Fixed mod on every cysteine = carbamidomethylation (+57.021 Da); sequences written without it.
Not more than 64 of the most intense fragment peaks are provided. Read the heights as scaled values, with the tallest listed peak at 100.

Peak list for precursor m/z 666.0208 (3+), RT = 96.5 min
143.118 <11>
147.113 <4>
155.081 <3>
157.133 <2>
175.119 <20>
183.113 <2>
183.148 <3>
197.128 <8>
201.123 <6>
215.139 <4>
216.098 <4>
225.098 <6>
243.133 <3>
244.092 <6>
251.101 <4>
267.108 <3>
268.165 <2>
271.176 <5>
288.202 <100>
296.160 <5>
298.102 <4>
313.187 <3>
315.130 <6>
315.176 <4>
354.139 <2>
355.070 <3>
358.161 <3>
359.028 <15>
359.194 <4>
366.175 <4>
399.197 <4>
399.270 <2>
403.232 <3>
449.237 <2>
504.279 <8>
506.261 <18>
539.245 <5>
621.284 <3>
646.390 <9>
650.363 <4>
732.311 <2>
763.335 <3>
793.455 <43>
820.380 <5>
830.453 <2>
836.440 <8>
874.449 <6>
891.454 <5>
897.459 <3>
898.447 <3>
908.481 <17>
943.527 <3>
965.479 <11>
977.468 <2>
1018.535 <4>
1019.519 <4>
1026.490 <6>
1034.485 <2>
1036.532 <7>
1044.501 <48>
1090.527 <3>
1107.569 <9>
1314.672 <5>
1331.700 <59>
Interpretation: TNIAITEDIKHELQQSR [weak]
Assigned peaks: 175.119: y(1); 216.098: b(2); 449.237: y(7)++; 504.279: y(8)-H2O++; 897.459: y(7)

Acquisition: The sample material stems from Schistosoma mansoni. Experimental condition: material: male posterior third (back end); time: adult, 45 days after mouse infection; sex: male. Protease used: trypsin.